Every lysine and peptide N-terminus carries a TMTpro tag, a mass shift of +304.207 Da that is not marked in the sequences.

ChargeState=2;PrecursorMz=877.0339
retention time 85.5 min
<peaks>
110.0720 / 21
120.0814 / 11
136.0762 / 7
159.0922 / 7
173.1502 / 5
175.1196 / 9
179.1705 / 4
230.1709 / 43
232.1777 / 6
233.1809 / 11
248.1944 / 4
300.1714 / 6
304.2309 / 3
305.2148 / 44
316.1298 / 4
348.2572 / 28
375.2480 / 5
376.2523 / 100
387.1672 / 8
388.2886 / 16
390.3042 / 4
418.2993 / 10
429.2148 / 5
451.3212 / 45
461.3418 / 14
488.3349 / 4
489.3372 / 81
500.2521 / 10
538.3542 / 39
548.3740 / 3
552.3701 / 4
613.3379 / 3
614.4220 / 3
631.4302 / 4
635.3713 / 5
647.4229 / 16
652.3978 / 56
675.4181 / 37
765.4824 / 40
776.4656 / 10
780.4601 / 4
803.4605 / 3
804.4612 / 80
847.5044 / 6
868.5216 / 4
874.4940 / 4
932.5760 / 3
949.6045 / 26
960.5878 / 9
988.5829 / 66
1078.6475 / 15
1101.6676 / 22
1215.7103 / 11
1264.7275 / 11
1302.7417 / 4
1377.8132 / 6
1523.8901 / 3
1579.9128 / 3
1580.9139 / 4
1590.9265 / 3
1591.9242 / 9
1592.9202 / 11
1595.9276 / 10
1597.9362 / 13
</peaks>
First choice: ALWEALLNSK, 99%
Mods: only the fixed ones
Elemental formula: C69[13C]14H135N15[15N]4O21
Mass error: +5.8 ppm
Share of listed intensity explained: 76%
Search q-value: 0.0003
Precursor neutral mass: 1752.053 Da
Residues the ladder does not order: A5-L6
Peak labels:
159.0922,W immonium
300.1714,internal LW
305.2148,tag ion
316.1298,internal WE
348.2572,a(1)
376.2523,b(1)
387.1672,internal WEA
429.2148,internal LWE
451.3212,y(1)
461.3418,a(2)
489.3372,b(2)
500.2521,internal LWEA
538.3542,y(2)
635.3713,y(3)-NH3
647.4229,a(3)
652.3978,y(3)
675.4181,b(3)
765.4824,y(4)
776.4656,a(4)
804.4612,b(4)
868.5216,parent-NH3++
932.5760,y(6)-NH3
949.6045,y(6)
960.5878,a(6)
988.5829,b(6)
1078.6475,y(7)
1101.6676,b(7)
1215.7103,b(8)
1264.7275,y(8)
1302.7417,b(9)
1377.8132,y(9)

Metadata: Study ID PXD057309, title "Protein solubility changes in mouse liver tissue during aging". In terms of species, the sample is from Mus musculus. The study examines how protein solubility changes in mouse liver with age, profiling soluble and insoluble (insolubilome) protein fractions. Liver tissue fractions from mice of different ages were TMT 18-plex labelled, pooled and fractionated, so each run holds all conditions. The sample: run type: fraction series; material: liver; fraction: 22. Proteins were subjected to digestion with trypsin. The instrument was Orbitrap Exploris 480, and the fragmentation method was HCD.